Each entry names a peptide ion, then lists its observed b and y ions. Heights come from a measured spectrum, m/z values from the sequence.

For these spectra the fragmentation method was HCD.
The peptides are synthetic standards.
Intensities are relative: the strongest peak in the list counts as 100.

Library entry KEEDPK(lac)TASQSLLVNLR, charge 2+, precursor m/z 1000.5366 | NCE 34
175.1190 = 52 <y1>
258.1448 = 11 <b2>
288.2030 = 12 <y2>
387.1874 = 22 <b3>
402.2459 = 28 <y3>
501.3144 = 17 <y4>
502.2144 = 100 <b4>
614.3984 = 13 <y5>
727.4825 = 5 <y6>
749.9330 = 6 <y13(2+)>
799.3832 = 10 <b6>
814.5145 = 13 <y7>
942.5731 = 8 <y8>
1029.6051 = 27 <y9>
1100.6422 = 26 <y10>
1201.6899 = 35 <y11>
1401.8060 = 8 <y12>
1498.8588 = 56 <y13>

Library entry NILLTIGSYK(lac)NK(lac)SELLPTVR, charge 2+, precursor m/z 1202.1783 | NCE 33
175.1190 = 35 <y1>
228.1343 = 68 <b2>
341.2183 = 68 <b3>
454.3024 = 14 <b4>
472.2878 = 100 <y4>
555.3501 = 8 <b5>
585.3719 = 27 <y5>
698.4559 = 13 <y6>
914.5306 = 22 <y8>
1114.6466 = 11 <y9>
1228.6896 = 27 <y10>
1428.8057 = 13 <y11>
1591.8690 = 14 <y12>
1678.9010 = 18 <y13>
1735.9225 = 64 <y14>
1849.0066 = 15 <y15>
1950.0542 = 14 <y16>

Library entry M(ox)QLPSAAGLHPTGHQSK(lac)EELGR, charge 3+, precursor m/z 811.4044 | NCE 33
175.1190 = 9 <y1>
232.1404 = 5 <y2>
276.1013 = 66 <b2>
345.2245 = 5 <y3>
389.1853 = 57 <b3>
474.2671 = 5 <y4>
606.8020 = 3 <y10(2+)>
657.3259 = 3 <y11(2+)>
705.8522 = 13 <y12(2+)>
774.3817 = 9 <y13(2+)>
859.4344 = 8 <y15(2+)>
890.4578 = 7 <y7>
894.9530 = 12 <y16(2+)>
930.4716 = 6 <y17(2+)>
973.9875 = 11 <y18(2+)>
1018.5164 = 8 <y8>
1022.5088 = 100 <b10>
1022.5140 = 100 <y19(2+)>
1079.0560 = 12 <y20(2+)>
1155.5753 = 5 <y9>
1212.5967 = 9 <y10>
1313.6444 = 9 <y11>
1410.6971 = 87 <y12>
1547.7561 = 12 <y13>